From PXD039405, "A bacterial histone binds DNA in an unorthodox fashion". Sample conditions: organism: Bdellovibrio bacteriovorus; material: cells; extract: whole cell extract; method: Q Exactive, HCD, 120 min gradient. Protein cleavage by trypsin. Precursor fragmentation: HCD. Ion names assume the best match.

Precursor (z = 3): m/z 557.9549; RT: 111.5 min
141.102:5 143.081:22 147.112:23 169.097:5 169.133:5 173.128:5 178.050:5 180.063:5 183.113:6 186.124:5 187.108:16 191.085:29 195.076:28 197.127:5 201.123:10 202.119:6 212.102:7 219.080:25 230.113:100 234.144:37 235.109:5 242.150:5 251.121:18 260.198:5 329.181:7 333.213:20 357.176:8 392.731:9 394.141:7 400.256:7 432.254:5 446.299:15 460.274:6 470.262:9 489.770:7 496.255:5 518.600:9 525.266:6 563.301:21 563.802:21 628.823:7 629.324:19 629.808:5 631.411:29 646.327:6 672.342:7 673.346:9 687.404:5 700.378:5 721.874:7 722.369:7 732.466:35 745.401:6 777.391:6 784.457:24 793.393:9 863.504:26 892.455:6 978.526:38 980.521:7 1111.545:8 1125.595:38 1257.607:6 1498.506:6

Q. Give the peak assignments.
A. 147.112 is y1 +K, 234.144 is y2 +S, 333.213 is y3 +V, 446.299 is y4 +L, 631.411 is y5 +K[Carbamidomethyl], 732.466 is y6 +T, 863.504 is y7 +M, 432.254 is y7²⁺, 978.526 is y8 +D, 489.770 is y8²⁺, 1125.595 is y9 +F, 563.301 is y9²⁺, 628.823 is y10²⁺ +M, 672.342 is y11²⁺ +S, 721.874 is y12²⁺ +V, 230.113 is b2 +TQ, 329.181 is b3 +V, 777.391 is y13-NH3²⁺, 212.102 is b2-H2O, 202.119 is a2, 169.097 is VS-H2O internal, 187.108 is VS internal, 191.085 is SM-CO internal, 219.080 is SM internal, 394.141 is MFD internal, 400.256 is TK[Carbamidomethyl]L internal, 563.802 is y9²⁺ isotope, 722.369 is y12²⁺ isotope

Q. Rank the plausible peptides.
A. TQVSMFDMTK[Carbamidomethyl]LVSK
Confidence: 90%